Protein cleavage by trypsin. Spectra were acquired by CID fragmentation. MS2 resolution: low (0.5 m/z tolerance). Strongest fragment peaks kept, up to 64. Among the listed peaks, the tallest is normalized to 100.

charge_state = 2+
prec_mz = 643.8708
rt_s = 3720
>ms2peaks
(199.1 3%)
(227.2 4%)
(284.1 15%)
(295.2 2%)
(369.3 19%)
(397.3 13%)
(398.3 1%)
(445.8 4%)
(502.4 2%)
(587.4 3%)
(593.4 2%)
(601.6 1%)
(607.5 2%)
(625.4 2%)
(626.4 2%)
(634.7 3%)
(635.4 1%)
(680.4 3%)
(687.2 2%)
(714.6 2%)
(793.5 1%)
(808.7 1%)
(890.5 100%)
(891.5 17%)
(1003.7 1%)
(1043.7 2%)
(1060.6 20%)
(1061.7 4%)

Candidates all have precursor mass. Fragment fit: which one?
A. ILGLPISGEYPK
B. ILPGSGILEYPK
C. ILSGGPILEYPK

ILGLPISGEYPK (A). Count the b and y ions that match: 14 for A, 4 for B and 4 for C.

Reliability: 99%
Interpreted peaks: a2 at 199.1, b3 at 284.1, a4 at 369.3, b4 or y7²⁺ at 397.3, y8²⁺ at 445.8, y11²⁺ at 587.4, y5 at 593.4, b6 at 607.5, y6 at 680.4, y8 at 890.5, y8 iso1 at 891.5, y10 at 1060.6, y10 iso1 at 1061.7